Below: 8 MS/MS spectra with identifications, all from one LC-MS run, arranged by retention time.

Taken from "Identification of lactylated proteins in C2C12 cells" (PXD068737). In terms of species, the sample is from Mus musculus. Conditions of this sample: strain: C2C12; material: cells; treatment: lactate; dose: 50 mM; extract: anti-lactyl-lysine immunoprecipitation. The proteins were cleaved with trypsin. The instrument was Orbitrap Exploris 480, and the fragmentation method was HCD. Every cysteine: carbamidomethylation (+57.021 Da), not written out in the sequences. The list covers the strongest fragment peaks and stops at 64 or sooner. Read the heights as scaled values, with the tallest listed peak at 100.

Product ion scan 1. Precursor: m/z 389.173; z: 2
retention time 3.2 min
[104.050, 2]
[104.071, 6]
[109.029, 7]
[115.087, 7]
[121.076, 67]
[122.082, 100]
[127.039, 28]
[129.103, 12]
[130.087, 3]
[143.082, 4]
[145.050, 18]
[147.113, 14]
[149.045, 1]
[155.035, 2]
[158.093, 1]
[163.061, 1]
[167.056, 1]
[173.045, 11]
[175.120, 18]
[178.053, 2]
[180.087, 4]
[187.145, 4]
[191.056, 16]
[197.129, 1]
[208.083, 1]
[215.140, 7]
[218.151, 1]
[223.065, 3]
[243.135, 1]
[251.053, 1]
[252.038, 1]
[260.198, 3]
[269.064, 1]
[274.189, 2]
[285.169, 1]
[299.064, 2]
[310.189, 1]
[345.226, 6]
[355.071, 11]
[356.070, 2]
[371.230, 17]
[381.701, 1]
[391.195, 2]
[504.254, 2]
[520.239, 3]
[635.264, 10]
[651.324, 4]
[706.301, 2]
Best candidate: AADESER
Certainty: 90%
Molecular formula: C29H48N10O15
Residues the ladder does not order: S5-E6
Peak labels:
[104.050, 2] = none
[104.071, 6] = none
[109.029, 7] = none
[115.087, 7] = a2
[121.076, 67] = none
[122.082, 100] = none
[127.039, 28] = none
[129.103, 12] = none
[130.087, 3] = none
[143.082, 4] = b2
[145.050, 18] = none
[147.113, 14] = none
[149.045, 1] = none
[155.035, 2] = none
[158.093, 1] = y1-NH3
[163.061, 1] = none
[167.056, 1] = none
[173.045, 11] = none
[175.120, 18] = y1
[178.053, 2] = none
[180.087, 4] = none
[187.145, 4] = none
[191.056, 16] = none
[197.129, 1] = none
[208.083, 1] = none
[215.140, 7] = none
[218.151, 1] = none
[223.065, 3] = none
[243.135, 1] = none
[251.053, 1] = none
[252.038, 1] = none
[260.198, 3] = none
[269.064, 1] = none
[274.189, 2] = none
[285.169, 1] = none
[299.064, 2] = none
[310.189, 1] = none
[345.226, 6] = none
[355.071, 11] = none
[356.070, 2] = none
[371.230, 17] = none
[381.701, 1] = none
[391.195, 2] = y3
[504.254, 2] = none
[520.239, 3] = y4
[635.264, 10] = y5
[651.324, 4] = none
[706.301, 2] = y6

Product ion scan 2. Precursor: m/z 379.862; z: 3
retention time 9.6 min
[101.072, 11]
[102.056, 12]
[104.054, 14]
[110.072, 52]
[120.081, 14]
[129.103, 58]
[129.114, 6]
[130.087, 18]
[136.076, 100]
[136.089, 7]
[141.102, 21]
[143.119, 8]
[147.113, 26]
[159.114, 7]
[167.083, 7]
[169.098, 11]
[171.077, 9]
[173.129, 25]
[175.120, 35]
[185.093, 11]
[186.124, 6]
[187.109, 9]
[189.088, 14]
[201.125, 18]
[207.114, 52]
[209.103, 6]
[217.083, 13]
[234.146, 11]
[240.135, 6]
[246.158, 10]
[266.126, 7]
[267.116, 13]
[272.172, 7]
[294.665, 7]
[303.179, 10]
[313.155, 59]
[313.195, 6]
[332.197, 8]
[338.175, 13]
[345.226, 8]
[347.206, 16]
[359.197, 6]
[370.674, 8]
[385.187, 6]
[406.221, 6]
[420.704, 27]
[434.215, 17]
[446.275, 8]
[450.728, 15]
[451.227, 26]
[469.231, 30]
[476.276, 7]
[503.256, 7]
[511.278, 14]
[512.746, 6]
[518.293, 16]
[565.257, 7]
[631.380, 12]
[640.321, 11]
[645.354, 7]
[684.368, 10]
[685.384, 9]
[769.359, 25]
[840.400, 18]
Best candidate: LSPAEEAHQR
Certainty: 99%
Molecular formula: C47H76N16O17
Residues the ladder does not order: A7-H8
Peak labels:
[101.072, 11] = immonium Q
[102.056, 12] = immonium E
[104.054, 14] = none
[110.072, 52] = immonium H
[120.081, 14] = none
[129.103, 58] = none
[129.114, 6] = immonium R
[130.087, 18] = none
[136.076, 100] = none
[136.089, 7] = none
[141.102, 21] = none
[143.119, 8] = none
[147.113, 26] = none
[159.114, 7] = none
[167.083, 7] = none
[169.098, 11] = none
[171.077, 9] = none
[173.129, 25] = a2
[175.120, 35] = y1
[185.093, 11] = none
[186.124, 6] = none
[187.109, 9] = none
[189.088, 14] = none
[201.125, 18] = b2
[207.114, 52] = none
[209.103, 6] = none
[217.083, 13] = none
[234.146, 11] = none
[240.135, 6] = none
[246.158, 10] = none
[266.126, 7] = none
[267.116, 13] = none
[272.172, 7] = none
[294.665, 7] = none
[303.179, 10] = y2
[313.155, 59] = y8³⁺
[313.195, 6] = none
[332.197, 8] = none
[338.175, 13] = none
[345.226, 8] = none
[347.206, 16] = none
[359.197, 6] = none
[370.674, 8] = none
[385.187, 6] = y6²⁺
[406.221, 6] = none
[420.704, 27] = y7²⁺
[434.215, 17] = none
[446.275, 8] = none
[450.728, 15] = none
[451.227, 26] = none
[469.231, 30] = y8²⁺
[476.276, 7] = none
[503.256, 7] = none
[511.278, 14] = y4
[512.746, 6] = y9²⁺
[518.293, 16] = none
[565.257, 7] = none
[631.380, 12] = none
[640.321, 11] = y5
[645.354, 7] = none
[684.368, 10] = none
[685.384, 9] = none
[769.359, 25] = y6
[840.400, 18] = y7

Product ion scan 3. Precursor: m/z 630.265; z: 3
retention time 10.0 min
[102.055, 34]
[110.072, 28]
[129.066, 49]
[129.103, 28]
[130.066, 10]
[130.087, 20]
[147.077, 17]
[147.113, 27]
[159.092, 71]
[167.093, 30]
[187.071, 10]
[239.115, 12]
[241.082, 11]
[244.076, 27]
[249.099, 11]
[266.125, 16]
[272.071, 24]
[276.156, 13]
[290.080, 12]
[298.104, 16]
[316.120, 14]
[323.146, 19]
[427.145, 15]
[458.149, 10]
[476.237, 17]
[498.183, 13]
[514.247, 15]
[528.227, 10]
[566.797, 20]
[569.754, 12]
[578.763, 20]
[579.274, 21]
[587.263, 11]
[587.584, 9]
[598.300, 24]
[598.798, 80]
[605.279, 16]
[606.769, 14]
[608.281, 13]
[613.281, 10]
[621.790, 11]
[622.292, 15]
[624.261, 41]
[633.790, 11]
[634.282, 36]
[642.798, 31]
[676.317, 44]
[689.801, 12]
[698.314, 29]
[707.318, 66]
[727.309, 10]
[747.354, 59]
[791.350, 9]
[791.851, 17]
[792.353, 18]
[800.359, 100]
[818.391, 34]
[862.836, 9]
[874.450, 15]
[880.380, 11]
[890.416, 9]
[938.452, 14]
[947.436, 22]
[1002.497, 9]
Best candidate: ECWEQEHEEREAEK
Certainty: 99%
Molecular formula: C77H113N23O31S
Residues the ladder does not order: H7-R10, E11-A12
Peak labels:
[102.055, 34] = a1
[110.072, 28] = immonium H
[129.066, 49] = none
[129.103, 28] = y1-H2O
[130.066, 10] = y2-NH3²⁺
[130.087, 20] = y1-NH3
[147.077, 17] = none
[147.113, 27] = y1
[159.092, 71] = immonium W
[167.093, 30] = none
[187.071, 10] = none
[239.115, 12] = none
[241.082, 11] = none
[244.076, 27] = none
[249.099, 11] = none
[266.125, 16] = none
[272.071, 24] = b2-H2O
[276.156, 13] = y2
[290.080, 12] = b2
[298.104, 16] = none
[316.120, 14] = none
[323.146, 19] = none
[427.145, 15] = none
[458.149, 10] = b3-H2O
[476.237, 17] = y4
[498.183, 13] = none
[514.247, 15] = y8²⁺
[528.227, 10] = none
[566.797, 20] = none
[569.754, 12] = none
[578.763, 20] = y9²⁺
[579.274, 21] = none
[587.263, 11] = none
[587.584, 9] = none
[598.300, 24] = none
[598.798, 80] = none
[605.279, 16] = none
[606.769, 14] = none
[608.281, 13] = none
[613.281, 10] = none
[621.790, 11] = none
[622.292, 15] = none
[624.261, 41] = precursor-H2O³⁺
[633.790, 11] = y10-H2O²⁺
[634.282, 36] = y10-NH3²⁺
[642.798, 31] = y10²⁺
[676.317, 44] = none
[689.801, 12] = none
[698.314, 29] = y11-H2O²⁺
[707.318, 66] = y11²⁺
[727.309, 10] = none
[747.354, 59] = none
[791.350, 9] = y12-H2O²⁺
[791.851, 17] = y12-NH3²⁺
[792.353, 18] = y12-NH3²⁺ M+1
[800.359, 100] = y12²⁺
[818.391, 34] = none
[862.836, 9] = b13-H2O²⁺
[874.450, 15] = none
[880.380, 11] = y13²⁺
[890.416, 9] = none
[938.452, 14] = none
[947.436, 22] = none
[1002.497, 9] = none

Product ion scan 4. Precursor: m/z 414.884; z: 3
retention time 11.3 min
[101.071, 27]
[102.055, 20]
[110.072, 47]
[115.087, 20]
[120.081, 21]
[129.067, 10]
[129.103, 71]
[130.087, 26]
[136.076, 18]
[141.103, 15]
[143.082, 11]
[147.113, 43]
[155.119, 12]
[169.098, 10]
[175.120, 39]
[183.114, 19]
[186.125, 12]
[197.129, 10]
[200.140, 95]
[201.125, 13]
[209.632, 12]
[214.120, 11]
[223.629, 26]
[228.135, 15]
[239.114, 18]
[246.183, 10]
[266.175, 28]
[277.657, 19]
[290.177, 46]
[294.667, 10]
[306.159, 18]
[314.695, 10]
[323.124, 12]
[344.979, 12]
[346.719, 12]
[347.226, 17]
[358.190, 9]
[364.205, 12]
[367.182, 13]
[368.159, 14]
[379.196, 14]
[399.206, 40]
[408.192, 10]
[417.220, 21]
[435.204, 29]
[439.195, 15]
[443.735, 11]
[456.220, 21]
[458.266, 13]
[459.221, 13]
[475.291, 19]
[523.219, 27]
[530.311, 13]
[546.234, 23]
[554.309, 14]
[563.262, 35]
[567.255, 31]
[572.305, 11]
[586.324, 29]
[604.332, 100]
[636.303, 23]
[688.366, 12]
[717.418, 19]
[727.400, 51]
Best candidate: HKPMLIDM[+15.9949]NK
Certainty: 90%
Molecular formula: C53H91N15O15S2
Residues the ladder does not order: H1-L5, M8-N9
Peak labels:
[101.071, 27] = none
[102.055, 20] = none
[110.072, 47] = immonium H
[115.087, 20] = none
[120.081, 21] = none
[129.067, 10] = none
[129.103, 71] = y1-H2O
[130.087, 26] = y1-NH3
[136.076, 18] = none
[141.103, 15] = none
[143.082, 11] = none
[147.113, 43] = y1
[155.119, 12] = none
[169.098, 10] = none
[175.120, 39] = none
[183.114, 19] = none
[186.125, 12] = none
[197.129, 10] = none
[200.140, 95] = none
[201.125, 13] = none
[209.632, 12] = none
[214.120, 11] = none
[223.629, 26] = none
[228.135, 15] = none
[239.114, 18] = b4-NH3²⁺
[246.183, 10] = none
[266.175, 28] = none
[277.657, 19] = none
[290.177, 46] = none
[294.667, 10] = none
[306.159, 18] = none
[314.695, 10] = none
[323.124, 12] = none
[344.979, 12] = none
[346.719, 12] = none
[347.226, 17] = none
[358.190, 9] = none
[364.205, 12] = none
[367.182, 13] = none
[368.159, 14] = none
[379.196, 14] = none
[399.206, 40] = none
[408.192, 10] = y3
[417.220, 21] = none
[435.204, 29] = none
[439.195, 15] = none
[443.735, 11] = none
[456.220, 21] = none
[458.266, 13] = none
[459.221, 13] = y4-CH4SO
[475.291, 19] = none
[523.219, 27] = y4
[530.311, 13] = none
[546.234, 23] = none
[554.309, 14] = none
[563.262, 35] = none
[567.255, 31] = none
[572.305, 11] = y5-CH4SO
[586.324, 29] = none
[604.332, 100] = none
[636.303, 23] = y5
[688.366, 12] = none
[717.418, 19] = none
[727.400, 51] = none
Probably co-isolated: THEAQIQEMR (3+, m/z 414.87): 175.12: y1; 306.16: y2; 368.16: b3; 435.20: y3; 439.20: b4; 563.26: y4; 567.26: b5

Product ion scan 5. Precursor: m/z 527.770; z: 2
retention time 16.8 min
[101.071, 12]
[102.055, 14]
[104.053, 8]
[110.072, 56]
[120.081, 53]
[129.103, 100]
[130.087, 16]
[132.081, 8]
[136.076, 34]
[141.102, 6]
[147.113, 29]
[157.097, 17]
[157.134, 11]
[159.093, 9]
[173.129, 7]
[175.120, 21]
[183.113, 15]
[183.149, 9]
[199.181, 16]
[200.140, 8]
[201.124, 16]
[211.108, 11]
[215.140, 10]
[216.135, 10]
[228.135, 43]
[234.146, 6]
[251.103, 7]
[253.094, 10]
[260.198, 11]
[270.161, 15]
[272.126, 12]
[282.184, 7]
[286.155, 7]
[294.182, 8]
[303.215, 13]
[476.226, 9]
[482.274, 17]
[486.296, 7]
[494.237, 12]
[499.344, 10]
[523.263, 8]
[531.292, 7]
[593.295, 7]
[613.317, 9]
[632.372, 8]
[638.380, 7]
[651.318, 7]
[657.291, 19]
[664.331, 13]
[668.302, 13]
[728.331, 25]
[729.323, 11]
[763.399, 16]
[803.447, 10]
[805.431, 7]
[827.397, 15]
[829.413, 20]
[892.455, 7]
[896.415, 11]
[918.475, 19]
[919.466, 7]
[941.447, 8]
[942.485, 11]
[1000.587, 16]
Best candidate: LNVAFM[+15.9949]ESK
Certainty: 99%
Molecular formula: C46H75N11O15S
Residues the ladder does not order: F5-E7
Peak labels:
[101.071, 12] = none
[102.055, 14] = immonium E
[104.053, 8] = immonium M
[110.072, 56] = none
[120.081, 53] = immonium F
[129.103, 100] = y1-H2O
[130.087, 16] = y1-NH3
[132.081, 8] = none
[136.076, 34] = none
[141.102, 6] = none
[147.113, 29] = y1
[157.097, 17] = none
[157.134, 11] = none
[159.093, 9] = none
[173.129, 7] = none
[175.120, 21] = none
[183.113, 15] = none
[183.149, 9] = none
[199.181, 16] = none
[200.140, 8] = a2
[201.124, 16] = none
[211.108, 11] = b2-NH3
[215.140, 10] = none
[216.135, 10] = y2-H2O
[228.135, 43] = b2
[234.146, 6] = y2
[251.103, 7] = none
[253.094, 10] = none
[260.198, 11] = none
[270.161, 15] = none
[272.126, 12] = none
[282.184, 7] = none
[286.155, 7] = none
[294.182, 8] = none
[303.215, 13] = none
[476.226, 9] = none
[482.274, 17] = none
[486.296, 7] = none
[494.237, 12] = none
[499.344, 10] = none
[523.263, 8] = none
[531.292, 7] = none
[593.295, 7] = y5-CH4SO
[613.317, 9] = none
[632.372, 8] = none
[638.380, 7] = none
[651.318, 7] = none
[657.291, 19] = y5
[664.331, 13] = y6-CH4SO
[668.302, 13] = none
[728.331, 25] = y6
[729.323, 11] = none
[763.399, 16] = y7-CH4SO
[803.447, 10] = none
[805.431, 7] = none
[827.397, 15] = y7
[829.413, 20] = none
[892.455, 7] = none
[896.415, 11] = none
[918.475, 19] = none
[919.466, 7] = none
[941.447, 8] = y8
[942.485, 11] = none
[1000.587, 16] = none

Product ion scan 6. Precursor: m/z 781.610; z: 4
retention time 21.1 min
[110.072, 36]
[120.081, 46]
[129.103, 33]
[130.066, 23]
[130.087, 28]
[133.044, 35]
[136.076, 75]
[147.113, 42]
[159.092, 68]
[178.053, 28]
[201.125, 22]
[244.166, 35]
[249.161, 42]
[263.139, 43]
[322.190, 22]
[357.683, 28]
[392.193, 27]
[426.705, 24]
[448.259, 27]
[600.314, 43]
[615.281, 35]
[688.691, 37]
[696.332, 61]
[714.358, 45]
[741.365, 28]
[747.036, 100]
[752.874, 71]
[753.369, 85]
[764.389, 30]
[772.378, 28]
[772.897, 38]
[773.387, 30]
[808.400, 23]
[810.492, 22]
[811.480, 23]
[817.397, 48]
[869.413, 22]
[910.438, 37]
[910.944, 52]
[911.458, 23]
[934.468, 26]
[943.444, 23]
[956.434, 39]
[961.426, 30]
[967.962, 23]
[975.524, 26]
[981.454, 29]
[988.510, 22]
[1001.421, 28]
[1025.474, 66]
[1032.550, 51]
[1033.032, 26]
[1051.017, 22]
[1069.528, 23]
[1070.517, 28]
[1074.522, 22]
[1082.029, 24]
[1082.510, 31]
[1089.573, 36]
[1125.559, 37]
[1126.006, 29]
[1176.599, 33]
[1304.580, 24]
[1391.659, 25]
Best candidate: RLSENNCSLDDWEIGAGHLSSSAFNSEK
Certainty: 90%
Molecular formula: C130H199N39O49S
Residues the ladder does not order: R1-N5, C7-S8, G15-H18, S21-E27
Peak labels:
[110.072, 36] = immonium H
[120.081, 46] = immonium F
[129.103, 33] = y1-H2O
[130.066, 23] = y2-NH3²⁺
[130.087, 28] = y1-NH3
[133.044, 35] = immonium C(cam)
[136.076, 75] = none
[147.113, 42] = y1
[159.092, 68] = immonium W
[178.053, 28] = none
[201.125, 22] = none
[244.166, 35] = none
[249.161, 42] = none
[263.139, 43] = none
[322.190, 22] = none
[357.683, 28] = b6²⁺
[392.193, 27] = none
[426.705, 24] = none
[448.259, 27] = none
[600.314, 43] = b5
[615.281, 35] = none
[688.691, 37] = none
[696.332, 61] = y14²⁺
[714.358, 45] = b6
[741.365, 28] = none
[747.036, 100] = none
[752.874, 71] = y15²⁺
[753.369, 85] = y15²⁺ M+1
[764.389, 30] = none
[772.378, 28] = none
[772.897, 38] = none
[773.387, 30] = none
[808.400, 23] = y16-H2O²⁺
[810.492, 22] = none
[811.480, 23] = none
[817.397, 48] = y16²⁺
[869.413, 22] = y8
[910.438, 37] = y17²⁺
[910.944, 52] = y17²⁺ M+1
[911.458, 23] = none
[934.468, 26] = none
[943.444, 23] = none
[956.434, 39] = y9
[961.426, 30] = b8
[967.962, 23] = y18²⁺
[975.524, 26] = none
[981.454, 29] = none
[988.510, 22] = none
[1001.421, 28] = none
[1025.474, 66] = y19²⁺
[1032.550, 51] = none
[1033.032, 26] = none
[1051.017, 22] = none
[1069.528, 23] = y10
[1070.517, 28] = none
[1074.522, 22] = b9
[1082.029, 24] = y20²⁺
[1082.510, 31] = none
[1089.573, 36] = none
[1125.559, 37] = none
[1126.006, 29] = none
[1176.599, 33] = none
[1304.580, 24] = b11
[1391.659, 25] = y14

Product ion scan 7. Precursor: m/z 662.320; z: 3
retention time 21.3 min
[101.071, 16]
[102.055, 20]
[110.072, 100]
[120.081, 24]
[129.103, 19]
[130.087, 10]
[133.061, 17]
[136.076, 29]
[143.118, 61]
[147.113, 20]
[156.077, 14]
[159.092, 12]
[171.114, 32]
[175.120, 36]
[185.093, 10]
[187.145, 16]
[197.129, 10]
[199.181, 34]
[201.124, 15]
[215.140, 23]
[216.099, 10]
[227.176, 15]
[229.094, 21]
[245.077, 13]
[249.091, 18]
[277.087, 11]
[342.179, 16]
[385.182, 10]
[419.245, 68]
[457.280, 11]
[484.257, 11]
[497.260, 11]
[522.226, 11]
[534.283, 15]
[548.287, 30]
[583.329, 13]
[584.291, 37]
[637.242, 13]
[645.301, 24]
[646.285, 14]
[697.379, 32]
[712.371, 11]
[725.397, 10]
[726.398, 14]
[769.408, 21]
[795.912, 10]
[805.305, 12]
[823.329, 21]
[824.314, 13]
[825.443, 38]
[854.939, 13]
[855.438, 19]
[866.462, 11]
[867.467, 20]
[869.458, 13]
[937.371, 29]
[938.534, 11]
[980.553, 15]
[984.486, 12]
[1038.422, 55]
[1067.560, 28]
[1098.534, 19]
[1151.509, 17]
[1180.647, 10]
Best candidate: M[+15.9949]EGDLNEIEIQLSHANR
Certainty: 99%
Molecular formula: C81H133N25O31S
Residues the ladder does not order: M1-E2, G3-L5, N6-E7, H14-N16
Peak labels:
[101.071, 16] = immonium Q
[102.055, 20] = immonium E
[110.072, 100] = immonium H
[120.081, 24] = none
[129.103, 19] = none
[130.087, 10] = none
[133.061, 17] = none
[136.076, 29] = none
[143.118, 61] = none
[147.113, 20] = none
[156.077, 14] = none
[159.092, 12] = none
[171.114, 32] = none
[175.120, 36] = y1
[185.093, 10] = none
[187.145, 16] = none
[197.129, 10] = none
[199.181, 34] = none
[201.124, 15] = none
[215.140, 23] = none
[216.099, 10] = none
[227.176, 15] = none
[229.094, 21] = none
[245.077, 13] = none
[249.091, 18] = a2
[277.087, 11] = b2
[342.179, 16] = none
[385.182, 10] = none
[419.245, 68] = none
[457.280, 11] = none
[484.257, 11] = none
[497.260, 11] = y4
[522.226, 11] = none
[534.283, 15] = y9²⁺
[548.287, 30] = none
[583.329, 13] = none
[584.291, 37] = y5
[637.242, 13] = none
[645.301, 24] = none
[646.285, 14] = none
[697.379, 32] = y6
[712.371, 11] = y12²⁺
[725.397, 10] = none
[726.398, 14] = none
[769.408, 21] = none
[795.912, 10] = none
[805.305, 12] = b7
[823.329, 21] = none
[824.314, 13] = none
[825.443, 38] = y7
[854.939, 13] = y15²⁺
[855.438, 19] = y15²⁺ M+1
[866.462, 11] = none
[867.467, 20] = none
[869.458, 13] = none
[937.371, 29] = none
[938.534, 11] = y8
[980.553, 15] = none
[984.486, 12] = none
[1038.422, 55] = none
[1067.560, 28] = y9
[1098.534, 19] = none
[1151.509, 17] = none
[1180.647, 10] = y10

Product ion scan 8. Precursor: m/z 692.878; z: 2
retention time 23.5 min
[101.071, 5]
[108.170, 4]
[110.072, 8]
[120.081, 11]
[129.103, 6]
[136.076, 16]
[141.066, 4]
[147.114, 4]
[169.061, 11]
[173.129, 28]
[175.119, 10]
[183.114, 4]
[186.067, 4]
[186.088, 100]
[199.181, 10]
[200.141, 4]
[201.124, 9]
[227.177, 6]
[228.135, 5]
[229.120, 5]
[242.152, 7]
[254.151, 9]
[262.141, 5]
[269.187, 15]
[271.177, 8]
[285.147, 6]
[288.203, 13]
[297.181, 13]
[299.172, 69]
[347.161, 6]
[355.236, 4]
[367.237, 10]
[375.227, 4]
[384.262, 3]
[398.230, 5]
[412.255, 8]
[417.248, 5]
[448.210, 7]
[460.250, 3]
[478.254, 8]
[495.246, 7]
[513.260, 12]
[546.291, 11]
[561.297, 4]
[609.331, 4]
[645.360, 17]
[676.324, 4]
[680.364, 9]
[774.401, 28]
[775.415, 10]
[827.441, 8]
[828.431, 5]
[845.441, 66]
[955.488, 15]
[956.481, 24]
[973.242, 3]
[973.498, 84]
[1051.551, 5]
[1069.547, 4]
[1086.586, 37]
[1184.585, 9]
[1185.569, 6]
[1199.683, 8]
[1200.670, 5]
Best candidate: ANLLQAEVEELR
Certainty: 99%
Molecular formula: C59H101N17O21
Residues the ladder does not order: A1-N2
Peak labels:
[101.071, 5] = immonium Q
[108.170, 4] = none
[110.072, 8] = none
[120.081, 11] = none
[129.103, 6] = none
[136.076, 16] = none
[141.066, 4] = none
[147.114, 4] = none
[169.061, 11] = b2-NH3
[173.129, 28] = none
[175.119, 10] = y1
[183.114, 4] = none
[186.067, 4] = none
[186.088, 100] = b2
[199.181, 10] = int. LL-CO
[200.141, 4] = int. NL-CO
[201.124, 9] = int. EV-CO
[227.177, 6] = int. LL
[228.135, 5] = int. NL
[229.120, 5] = int. EV
[242.152, 7] = int. LQ
[254.151, 9] = none
[262.141, 5] = none
[269.187, 15] = none
[271.177, 8] = a3
[285.147, 6] = none
[288.203, 13] = y2
[297.181, 13] = none
[299.172, 69] = b3
[347.161, 6] = none
[355.236, 4] = int. LLQ
[367.237, 10] = none
[375.227, 4] = none
[384.262, 3] = a4
[398.230, 5] = none
[412.255, 8] = b4
[417.248, 5] = y3
[448.210, 7] = none
[460.250, 3] = none
[478.254, 8] = y8-H2O²⁺
[495.246, 7] = none
[513.260, 12] = none
[546.291, 11] = y4
[561.297, 4] = none
[609.331, 4] = none
[645.360, 17] = y5
[676.324, 4] = none
[680.364, 9] = none
[774.401, 28] = y6
[775.415, 10] = none
[827.441, 8] = none
[828.431, 5] = none
[845.441, 66] = y7
[955.488, 15] = y8-H2O
[956.481, 24] = y8-NH3
[973.242, 3] = none
[973.498, 84] = y8
[1051.551, 5] = none
[1069.547, 4] = y9-NH3
[1086.586, 37] = y9
[1184.585, 9] = none
[1185.569, 6] = none
[1199.683, 8] = none
[1200.670, 5] = none